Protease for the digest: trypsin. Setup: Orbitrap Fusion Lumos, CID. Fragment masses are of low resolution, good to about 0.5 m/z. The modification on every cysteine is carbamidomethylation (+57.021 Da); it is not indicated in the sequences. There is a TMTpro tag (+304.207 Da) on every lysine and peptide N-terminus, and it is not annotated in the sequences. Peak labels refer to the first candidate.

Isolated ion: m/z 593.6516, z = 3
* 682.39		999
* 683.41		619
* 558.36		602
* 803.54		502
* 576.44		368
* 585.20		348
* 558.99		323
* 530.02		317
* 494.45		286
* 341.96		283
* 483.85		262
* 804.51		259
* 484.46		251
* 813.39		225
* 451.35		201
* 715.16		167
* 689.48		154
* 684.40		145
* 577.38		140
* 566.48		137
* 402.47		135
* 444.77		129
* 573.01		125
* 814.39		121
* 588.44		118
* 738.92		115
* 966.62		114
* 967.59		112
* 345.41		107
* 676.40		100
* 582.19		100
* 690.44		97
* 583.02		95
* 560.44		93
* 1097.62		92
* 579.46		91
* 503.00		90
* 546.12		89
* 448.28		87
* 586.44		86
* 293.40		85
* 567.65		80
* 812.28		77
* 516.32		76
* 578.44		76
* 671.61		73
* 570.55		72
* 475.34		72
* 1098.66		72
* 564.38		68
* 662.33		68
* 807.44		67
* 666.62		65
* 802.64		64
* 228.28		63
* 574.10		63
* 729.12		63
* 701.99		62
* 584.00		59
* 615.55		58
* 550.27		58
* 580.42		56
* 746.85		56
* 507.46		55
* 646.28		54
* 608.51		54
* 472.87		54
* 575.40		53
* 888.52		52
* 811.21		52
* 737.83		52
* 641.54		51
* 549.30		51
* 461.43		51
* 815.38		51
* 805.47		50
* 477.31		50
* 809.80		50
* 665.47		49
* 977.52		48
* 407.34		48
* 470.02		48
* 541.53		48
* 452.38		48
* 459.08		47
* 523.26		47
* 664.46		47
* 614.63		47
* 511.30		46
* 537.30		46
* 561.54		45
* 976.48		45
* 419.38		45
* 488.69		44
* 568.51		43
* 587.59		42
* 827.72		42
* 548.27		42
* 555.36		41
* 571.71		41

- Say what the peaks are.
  {"y3": 448.28, "y4": 585.20, "y4 2+": 293.40, "y5": 682.39, "y5 2+": 341.96, "y6": 813.39, "y6 2+": 407.34, "y7": 976.48, "y8 2+": 546.12, "b2": 477.31, "b3": 576.44, "b4": 689.48, "b4 2+": 345.41, "b5": 803.54, "b6": 966.62, "b6 2+": 483.85, "b7": 1097.62, "b7 2+": 549.30, "b3-H2O": 558.36, "b3 isotope": 577.38, "b5 isotope": 804.51, "y6 isotope": 814.39, "b7 isotope": 1098.66}

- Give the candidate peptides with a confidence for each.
  ATVLNYMPHCIR
Estimated confidence: 0.99
Not ruled out: none

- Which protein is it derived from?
  Alpha-1-macroglobulin (A1m, Q63041), residues 826 to 837 (not unique: other genes encoding it, 1).

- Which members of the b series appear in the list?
  b2, b3, b4, b5, b6 and b7.